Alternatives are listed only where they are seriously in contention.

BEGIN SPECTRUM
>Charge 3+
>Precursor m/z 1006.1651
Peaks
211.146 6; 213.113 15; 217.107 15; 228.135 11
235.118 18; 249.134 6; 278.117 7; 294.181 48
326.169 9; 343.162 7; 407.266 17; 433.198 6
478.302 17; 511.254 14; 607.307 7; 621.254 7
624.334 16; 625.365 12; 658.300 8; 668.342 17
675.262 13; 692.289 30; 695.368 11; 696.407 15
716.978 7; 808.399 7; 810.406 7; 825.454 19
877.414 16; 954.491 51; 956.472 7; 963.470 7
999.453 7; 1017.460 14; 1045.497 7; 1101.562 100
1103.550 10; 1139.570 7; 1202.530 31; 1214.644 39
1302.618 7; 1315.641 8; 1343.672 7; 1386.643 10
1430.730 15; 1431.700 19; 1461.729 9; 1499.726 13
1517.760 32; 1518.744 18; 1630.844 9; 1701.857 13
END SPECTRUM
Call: LDNYDAPDIANIAISSELFEEAFAIFK (confidence 99%)
Molecular formula: C139H206N30O45 | Calculated monoisotopic mass: 3015.4753 Da | Mass error: -0.6 ppm | Cleavages seen: 19 of 26 | Source protein: Clathrin heavy chain (cltca, A0A286YAZ4) | Location: 1051-1077 | Protein's organism: Danio rerio | Residues the ladder does not order: L1-N3, Y4-D5, P7-I9, A10-N11, F26-K27
Fragment matches: 228.135 = NI internal, 294.181 = y2, 326.169 = PDI internal, 343.162 = b3, 407.266 = y3, 478.302 = y4, 511.254 = PDIAN internal, 621.254 = b5, 624.334 = PDIANI internal, 625.365 = y5, 675.262 = b6-NH3, 692.289 = b6, 696.407 = y6, 825.454 = y7, 954.491 = y8, 956.472 = y17-NH3 2+, 999.453 = b9-H2O, 1017.460 = b9, 1101.562 = y9, 1202.530 = b11, 1214.644 = y10, 1315.641 = b12, 1343.672 = y11, 1386.643 = b13, 1430.730 = y12, 1499.726 = b14, 1517.760 = y13, 1630.844 = y14, 1701.857 = y15

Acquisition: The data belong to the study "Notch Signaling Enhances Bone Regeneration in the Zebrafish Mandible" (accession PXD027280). The sample analysed here came from Danio rerio. Homogenized mandible tissue protein (200 µg) digested by FASP with LysC and trypsin, C18 desalted; nanoUPLC 180 min reversed-phase gradient on Q Exactive HF, positive ESI, Top15 data-dependent HCD. Sample conditions: material: regenerating mandible tissue. The proteins underwent trypsin digestion. Measurements were performed with Q Exactive HF as the instrument. Note that fragments of known charge are reported as if singly charged.